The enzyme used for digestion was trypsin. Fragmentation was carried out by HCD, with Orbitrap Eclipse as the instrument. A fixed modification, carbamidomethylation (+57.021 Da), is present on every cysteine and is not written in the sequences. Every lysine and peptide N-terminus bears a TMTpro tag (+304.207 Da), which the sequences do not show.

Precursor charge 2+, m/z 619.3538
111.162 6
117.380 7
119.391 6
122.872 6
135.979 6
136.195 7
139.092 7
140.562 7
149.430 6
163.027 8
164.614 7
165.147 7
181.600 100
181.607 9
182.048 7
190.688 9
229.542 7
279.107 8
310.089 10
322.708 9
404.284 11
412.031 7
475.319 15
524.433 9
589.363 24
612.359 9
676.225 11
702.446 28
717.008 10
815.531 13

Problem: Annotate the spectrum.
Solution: 310.089 = y2 | 404.284 = b1 | 475.319 = b2 | 589.363 = b3 | 702.446 = b4 | 815.531 = b5

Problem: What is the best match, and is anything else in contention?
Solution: VANLLLCM, probability 0.99

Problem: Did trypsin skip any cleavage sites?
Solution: Zero.